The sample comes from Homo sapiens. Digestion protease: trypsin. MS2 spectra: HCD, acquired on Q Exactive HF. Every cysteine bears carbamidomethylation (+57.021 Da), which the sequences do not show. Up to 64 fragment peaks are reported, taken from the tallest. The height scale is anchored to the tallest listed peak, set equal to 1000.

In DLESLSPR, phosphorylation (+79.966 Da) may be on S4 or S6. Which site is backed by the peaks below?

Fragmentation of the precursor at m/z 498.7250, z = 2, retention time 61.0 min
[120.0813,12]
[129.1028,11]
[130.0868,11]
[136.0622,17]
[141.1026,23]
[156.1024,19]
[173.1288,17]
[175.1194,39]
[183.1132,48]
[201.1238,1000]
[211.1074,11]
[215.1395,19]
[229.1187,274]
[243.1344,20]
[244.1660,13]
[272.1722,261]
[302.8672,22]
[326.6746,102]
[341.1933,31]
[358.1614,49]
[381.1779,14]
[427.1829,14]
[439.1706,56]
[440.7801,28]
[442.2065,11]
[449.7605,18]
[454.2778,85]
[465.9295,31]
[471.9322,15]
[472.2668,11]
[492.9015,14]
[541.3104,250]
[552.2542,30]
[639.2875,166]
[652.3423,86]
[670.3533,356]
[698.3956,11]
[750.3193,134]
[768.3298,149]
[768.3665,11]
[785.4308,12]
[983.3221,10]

Take y(3) at 439.1706 and y(4) at 552.2542: this evidence fits S6 and not S4. The site is S6, and the peptide is written DLESLS[+79.9663]PR.

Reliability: confident
Peak annotations: y(1) 175.1194, y(2) 272.1722, y(3) 439.1706, y(4) 552.2542, y(5) 639.2875, y(6) 768.3298, b(2) 229.1187, b(3) 358.1614, y(3)-H3PO4 341.1933, y(4)-H3PO4 454.2778, y(5)-H3PO4 541.3104, y(6)-H3PO4 670.3533, y(6)-H2O 750.3193, b(2)-H2O 211.1074, b(4)-H2O 427.1829, a(2) 201.1238, internal-LE-CO 215.1395, internal-LE 243.1344